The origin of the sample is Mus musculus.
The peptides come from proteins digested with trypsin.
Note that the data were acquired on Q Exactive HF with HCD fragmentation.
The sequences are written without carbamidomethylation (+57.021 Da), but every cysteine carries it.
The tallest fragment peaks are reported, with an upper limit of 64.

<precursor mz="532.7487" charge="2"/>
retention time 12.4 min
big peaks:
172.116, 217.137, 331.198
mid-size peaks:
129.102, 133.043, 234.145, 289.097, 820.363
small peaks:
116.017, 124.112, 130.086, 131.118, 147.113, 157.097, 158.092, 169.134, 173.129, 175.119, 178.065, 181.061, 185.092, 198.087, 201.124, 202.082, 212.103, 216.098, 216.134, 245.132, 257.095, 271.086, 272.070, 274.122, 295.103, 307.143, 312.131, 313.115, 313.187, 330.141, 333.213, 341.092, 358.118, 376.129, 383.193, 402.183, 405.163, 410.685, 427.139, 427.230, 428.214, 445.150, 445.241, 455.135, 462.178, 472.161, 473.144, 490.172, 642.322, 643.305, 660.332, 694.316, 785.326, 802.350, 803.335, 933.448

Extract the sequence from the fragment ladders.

A precursor at m/z 532.7487 with charge 2+ means a neutral mass of 1063.483 Da.

The y ions, taken from the C-terminus, build up from water plus a proton (19.018):
y1 147.113: +128.095 = K
y2 234.145: +87.032 = S
y3 331.198: +97.053 = P
y4 445.241: +114.043 = N
y6 660.332: +215.091 = a gap, perhaps N + T, or Q + S
y7 820.363: +160.031 = C(+57.02)
y8 933.448: +113.085 = L/I
Step from the final y ion to the whole peptide (MH+): 131.04 = M

Beginning at a proton (1.007), read the b ions from the N-terminus:
b2 245.132: +244.125 = a gap, perhaps F + P, or L/I + M
b3 405.163: +160.031 = C(+57.02)

Reading, N- to C-terminus: MLC[gap 215.091]NPSK (unresolved stretches are given as masses). L = Leu or Ile.

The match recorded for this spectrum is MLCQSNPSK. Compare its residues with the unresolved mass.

215.091 = QS (calculated 215.091)
Its calculated mass is 1063.479 Da, and the precursor gives 1063.483.

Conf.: 99%
Assignments: [(129.102, "y1-H2O"), (130.086, "y1-NH3"), (133.043, "Imm-C(cam)"), (147.113, "y1"), (157.097, "PS-CO internal"), (185.092, "PS internal"), (198.087, "QS-H2O internal"), (202.082, "SN internal"), (212.103, "NP internal"), (216.098, "QS internal"), (216.134, "y2-H2O"), (217.137, "a2"), (234.145, "y2"), (245.132, "b2"), (274.122, "LC internal"), (289.097, "CQ internal"), (312.131, "QSN-H2O internal"), (313.187, "y3-H2O"), (330.141, "QSN internal"), (331.198, "y3"), (358.118, "CQS-H2O internal"), (376.129, "CQS internal"), (402.183, "LCQ internal"), (405.163, "b3"), (410.685, "y7²⁺"), (427.230, "y4-H2O"), (428.214, "y4-NH3"), (445.241, "y4"), (490.172, "CQSN internal"), (642.322, "y6-H2O"), (643.305, "y6-NH3"), (660.332, "y6"), (802.350, "y7-H2O"), (803.335, "y7-NH3"), (820.363, "y7"), (933.448, "y8")]